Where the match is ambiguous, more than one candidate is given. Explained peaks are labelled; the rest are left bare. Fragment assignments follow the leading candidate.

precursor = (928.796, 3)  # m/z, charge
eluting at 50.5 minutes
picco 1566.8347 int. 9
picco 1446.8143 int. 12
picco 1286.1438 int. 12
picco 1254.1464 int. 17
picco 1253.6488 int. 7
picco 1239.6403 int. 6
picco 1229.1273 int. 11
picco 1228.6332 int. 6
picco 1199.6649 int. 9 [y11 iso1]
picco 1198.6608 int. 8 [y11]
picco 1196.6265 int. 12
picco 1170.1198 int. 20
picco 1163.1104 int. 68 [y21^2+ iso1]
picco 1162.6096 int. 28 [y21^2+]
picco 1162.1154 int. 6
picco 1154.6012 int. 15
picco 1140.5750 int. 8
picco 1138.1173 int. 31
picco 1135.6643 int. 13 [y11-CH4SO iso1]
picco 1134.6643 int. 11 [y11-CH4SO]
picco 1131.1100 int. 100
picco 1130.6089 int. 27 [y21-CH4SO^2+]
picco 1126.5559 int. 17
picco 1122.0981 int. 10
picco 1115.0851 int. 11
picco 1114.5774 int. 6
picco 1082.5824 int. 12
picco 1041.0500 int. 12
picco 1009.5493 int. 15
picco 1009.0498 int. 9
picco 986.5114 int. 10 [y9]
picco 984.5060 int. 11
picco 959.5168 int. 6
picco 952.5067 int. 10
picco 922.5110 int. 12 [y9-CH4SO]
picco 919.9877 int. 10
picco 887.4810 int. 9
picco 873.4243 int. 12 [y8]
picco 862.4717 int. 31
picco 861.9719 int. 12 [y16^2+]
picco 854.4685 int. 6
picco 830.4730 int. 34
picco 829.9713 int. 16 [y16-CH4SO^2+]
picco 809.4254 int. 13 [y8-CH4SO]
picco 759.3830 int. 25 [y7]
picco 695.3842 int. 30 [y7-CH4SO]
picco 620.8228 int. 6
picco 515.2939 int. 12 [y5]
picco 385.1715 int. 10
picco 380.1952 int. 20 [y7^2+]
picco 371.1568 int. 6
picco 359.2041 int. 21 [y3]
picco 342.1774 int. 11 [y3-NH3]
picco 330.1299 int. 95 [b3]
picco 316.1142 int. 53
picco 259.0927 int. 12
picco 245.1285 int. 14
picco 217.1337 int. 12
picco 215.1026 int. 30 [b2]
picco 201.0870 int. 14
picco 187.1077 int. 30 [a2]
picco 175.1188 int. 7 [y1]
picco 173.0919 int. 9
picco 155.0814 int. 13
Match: AE[+14.0157]DMPFLEDGRPVDLVLNPM[+15.9949]GVPSR [30%]; or AED[+14.0157]MPFLEDGRPVDLVLNPM[+15.9949]GVPSR [5%]
Neutral mass: 2783.366 Da

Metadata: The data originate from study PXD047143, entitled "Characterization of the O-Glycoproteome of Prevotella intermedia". This one is from Prevotella intermedia ATCC 25611 = DSM 20706. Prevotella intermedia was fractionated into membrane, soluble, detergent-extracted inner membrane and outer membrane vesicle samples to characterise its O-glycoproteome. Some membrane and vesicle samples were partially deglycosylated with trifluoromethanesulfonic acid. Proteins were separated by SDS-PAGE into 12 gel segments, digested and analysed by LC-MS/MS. The digesting enzyme was trypsin. The measurements used Orbitrap Fusion Lumos as the mass spectrometer and HCD for fragmentation.